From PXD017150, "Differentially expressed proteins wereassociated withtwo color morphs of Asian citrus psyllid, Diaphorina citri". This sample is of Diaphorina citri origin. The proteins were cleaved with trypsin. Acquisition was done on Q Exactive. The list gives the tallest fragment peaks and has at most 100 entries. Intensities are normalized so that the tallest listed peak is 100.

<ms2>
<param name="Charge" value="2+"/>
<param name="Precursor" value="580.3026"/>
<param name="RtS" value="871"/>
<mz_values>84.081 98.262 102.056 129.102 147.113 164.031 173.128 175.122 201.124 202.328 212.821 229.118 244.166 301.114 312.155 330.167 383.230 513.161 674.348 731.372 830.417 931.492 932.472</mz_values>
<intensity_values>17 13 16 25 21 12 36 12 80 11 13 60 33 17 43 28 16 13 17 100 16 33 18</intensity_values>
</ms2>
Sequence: VETVGGAGENVK
P(correct): 90%
Molecular formula: C48H82N14O19 | Theoretical neutral mass: 1158.5881 Da | Precursor error: +2.2 ppm | Matched intensity: 70% | Measured neutral mass: 1158.591 Da | Residues whose order the peaks leave open: V1-E2, G6-V11
Fragment ions: y8 = 731.372 | a2 = 201.124 | b2 = 229.118 | b3-H2O = 312.155 | y10 = 931.492 | b3 = 330.167 | y1-H2O = 129.102 | y1 = 147.113 | int(GEN) = 301.114 | y7 = 674.348 | imm K-NH3 = 84.081 | imm E = 102.056